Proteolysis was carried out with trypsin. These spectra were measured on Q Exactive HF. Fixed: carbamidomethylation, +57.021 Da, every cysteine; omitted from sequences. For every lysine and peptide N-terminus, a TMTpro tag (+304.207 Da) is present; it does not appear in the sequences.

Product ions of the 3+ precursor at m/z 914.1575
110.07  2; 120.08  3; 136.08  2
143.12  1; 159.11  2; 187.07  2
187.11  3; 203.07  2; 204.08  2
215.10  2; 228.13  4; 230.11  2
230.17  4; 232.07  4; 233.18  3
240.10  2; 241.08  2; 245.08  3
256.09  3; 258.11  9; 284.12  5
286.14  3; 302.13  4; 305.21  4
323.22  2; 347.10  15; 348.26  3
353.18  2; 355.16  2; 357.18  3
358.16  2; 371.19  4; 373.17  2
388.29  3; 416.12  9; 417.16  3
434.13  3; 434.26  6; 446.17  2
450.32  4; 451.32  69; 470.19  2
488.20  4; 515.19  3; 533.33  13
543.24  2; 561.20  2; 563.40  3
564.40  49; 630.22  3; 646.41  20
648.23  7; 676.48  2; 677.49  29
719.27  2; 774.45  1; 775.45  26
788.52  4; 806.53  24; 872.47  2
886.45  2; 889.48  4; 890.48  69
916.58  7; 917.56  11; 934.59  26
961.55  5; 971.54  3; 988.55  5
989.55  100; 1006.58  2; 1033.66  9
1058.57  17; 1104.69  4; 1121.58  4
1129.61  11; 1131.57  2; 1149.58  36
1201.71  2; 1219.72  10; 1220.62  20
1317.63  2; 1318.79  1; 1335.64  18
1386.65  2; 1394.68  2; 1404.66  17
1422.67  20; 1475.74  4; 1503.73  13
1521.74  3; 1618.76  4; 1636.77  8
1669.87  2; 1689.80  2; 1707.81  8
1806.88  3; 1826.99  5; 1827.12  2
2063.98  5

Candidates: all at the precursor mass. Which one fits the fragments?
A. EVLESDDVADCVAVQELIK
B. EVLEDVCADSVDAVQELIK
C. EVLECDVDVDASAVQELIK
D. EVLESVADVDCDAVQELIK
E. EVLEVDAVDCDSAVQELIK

B: EVLEDVCADSVDAVQELIK. The counts of b and y ions that match are 15 for A, 24 for B, 16 for C, 18 for D and 16 for E.

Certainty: 99%
Identified fragments:
ion	m/z
internal-SV-CO	159.11
internal-AD	187.07
internal-SV	187.11
internal-DS	203.07
internal-CA-CO	204.08
internal-DV	215.10
internal-VQ	228.13
internal-QE-CO	230.11
internal-CA	232.07
internal-QE-H2O	240.10
internal-ED	245.08
internal-QE	258.11
internal-DSV-H2O	284.12
internal-VDA	286.14
internal-DSV	302.13
tag ion	305.21
internal-CAD	347.10
internal-QEL-H2O	353.18
internal-VQE	357.18
internal-LED	358.16
internal-QEL	371.19
internal-ADSV	373.17
internal-DSVD	417.16
internal-CADS	434.13
b1	434.26
internal-DVCA	446.17
y1	451.32
b2	533.33
y2	564.40
b3	646.41
y3	677.49
b4	775.45
y4-H2O	788.52
y4	806.53
b5-H2O	872.47
b5	890.48
y5-H2O	916.58
y5-NH3	917.56
y5	934.59
a6	961.55
b6-H2O	971.54
b6	989.55
y6	1033.66
y7	1104.69
a7	1121.58
b7-H2O	1131.57
b7	1149.58
y8-H2O	1201.71
y8	1219.72
b8	1220.62
b9-H2O	1317.63
y9	1318.79
b9	1335.64
a10	1394.68
b10-H2O	1404.66
b10	1422.67
b11-H2O	1503.73
b11	1521.74
b12-H2O	1618.76
b12	1636.77
b13-H2O	1689.80
b13	1707.81
b14	1806.88
b16	2063.98